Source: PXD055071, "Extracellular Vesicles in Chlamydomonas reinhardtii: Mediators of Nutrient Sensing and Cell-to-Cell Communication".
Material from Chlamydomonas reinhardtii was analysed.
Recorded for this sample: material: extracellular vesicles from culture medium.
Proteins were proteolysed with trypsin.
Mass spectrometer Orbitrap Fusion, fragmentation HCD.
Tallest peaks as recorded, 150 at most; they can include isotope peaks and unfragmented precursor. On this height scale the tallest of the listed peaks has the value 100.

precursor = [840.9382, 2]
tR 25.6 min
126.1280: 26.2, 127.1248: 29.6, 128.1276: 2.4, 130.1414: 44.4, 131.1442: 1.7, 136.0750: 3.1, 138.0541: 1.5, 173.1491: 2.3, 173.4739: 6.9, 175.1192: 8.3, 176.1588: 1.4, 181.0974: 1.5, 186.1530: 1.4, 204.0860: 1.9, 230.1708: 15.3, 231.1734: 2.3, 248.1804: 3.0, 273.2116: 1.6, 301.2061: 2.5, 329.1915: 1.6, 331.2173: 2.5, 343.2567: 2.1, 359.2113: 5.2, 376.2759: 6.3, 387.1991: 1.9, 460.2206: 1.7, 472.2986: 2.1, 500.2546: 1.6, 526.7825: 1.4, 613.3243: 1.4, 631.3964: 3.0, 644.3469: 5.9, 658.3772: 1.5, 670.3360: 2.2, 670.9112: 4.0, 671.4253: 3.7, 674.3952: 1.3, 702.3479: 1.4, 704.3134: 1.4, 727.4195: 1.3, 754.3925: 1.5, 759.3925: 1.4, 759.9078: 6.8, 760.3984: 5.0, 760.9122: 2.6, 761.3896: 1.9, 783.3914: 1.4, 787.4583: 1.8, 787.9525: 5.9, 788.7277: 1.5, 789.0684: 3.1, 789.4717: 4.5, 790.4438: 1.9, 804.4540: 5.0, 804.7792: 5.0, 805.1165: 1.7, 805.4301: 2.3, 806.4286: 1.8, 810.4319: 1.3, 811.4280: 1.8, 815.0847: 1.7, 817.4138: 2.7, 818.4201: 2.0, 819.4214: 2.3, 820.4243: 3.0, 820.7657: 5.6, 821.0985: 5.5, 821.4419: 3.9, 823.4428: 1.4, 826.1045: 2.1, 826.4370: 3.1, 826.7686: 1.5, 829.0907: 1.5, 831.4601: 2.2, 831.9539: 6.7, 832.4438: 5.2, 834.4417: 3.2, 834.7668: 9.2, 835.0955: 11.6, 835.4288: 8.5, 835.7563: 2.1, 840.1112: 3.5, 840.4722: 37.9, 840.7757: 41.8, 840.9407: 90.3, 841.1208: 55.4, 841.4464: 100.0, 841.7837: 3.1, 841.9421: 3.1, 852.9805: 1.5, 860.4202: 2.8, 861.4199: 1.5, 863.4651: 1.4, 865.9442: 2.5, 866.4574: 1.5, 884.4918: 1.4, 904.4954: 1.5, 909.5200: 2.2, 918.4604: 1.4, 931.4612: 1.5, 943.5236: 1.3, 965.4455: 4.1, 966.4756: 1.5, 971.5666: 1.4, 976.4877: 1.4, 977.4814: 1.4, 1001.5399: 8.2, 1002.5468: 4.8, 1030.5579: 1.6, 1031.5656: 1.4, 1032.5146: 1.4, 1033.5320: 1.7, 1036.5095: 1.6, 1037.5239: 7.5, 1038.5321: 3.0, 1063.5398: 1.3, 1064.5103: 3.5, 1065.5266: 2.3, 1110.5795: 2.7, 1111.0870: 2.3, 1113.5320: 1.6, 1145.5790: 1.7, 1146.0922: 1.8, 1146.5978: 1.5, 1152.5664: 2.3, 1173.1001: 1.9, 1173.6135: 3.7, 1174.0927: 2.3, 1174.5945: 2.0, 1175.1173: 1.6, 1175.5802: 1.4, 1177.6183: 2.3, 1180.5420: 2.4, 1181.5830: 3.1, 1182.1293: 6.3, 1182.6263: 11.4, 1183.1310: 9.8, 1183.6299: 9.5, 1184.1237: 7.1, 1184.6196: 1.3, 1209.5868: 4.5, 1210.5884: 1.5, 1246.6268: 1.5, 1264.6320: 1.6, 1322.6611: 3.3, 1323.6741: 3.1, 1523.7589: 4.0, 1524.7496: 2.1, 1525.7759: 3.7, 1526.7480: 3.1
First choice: (tmt)-EIGDASM(diox)VLSLER
Confidence: 85%
Calculated mass: 1679.8603 Da; Precursor mass error: +0.9 ppm; Share of listed intensity explained: 44%; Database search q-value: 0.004; Source protein: Intraflagellar transport protein 144 (IFT144, A9XPA7); Species: Chlamydomonas reinhardtii; Order not shown by the fragments: S6-M7, L11-E12
Fragment ions: 126.1280: reporter ion, 127.1248: reporter ion, 128.1276: reporter ion, 130.1414: reporter ion, 131.1442: reporter ion, 175.1192: y1, 230.1708: intact tag, 231.1734: intact tag iso1, 331.2173: a1, 359.2113: b1, 472.2986: b2, 644.3469: b4, 840.9407: prec++, 841.4464: prec++ iso1, 841.9421: prec++ iso2, 965.4455: b7, 966.4756: y8, 1037.5239: y9, 1038.5321: y9 iso1, 1064.5103: b8, 1152.5664: y10, 1177.6183: b9, 1209.5868: y11, 1210.5884: y11 iso1, 1246.6268: b10-H2O, 1264.6320: b10, 1322.6611: y12, 1323.6741: y12 iso1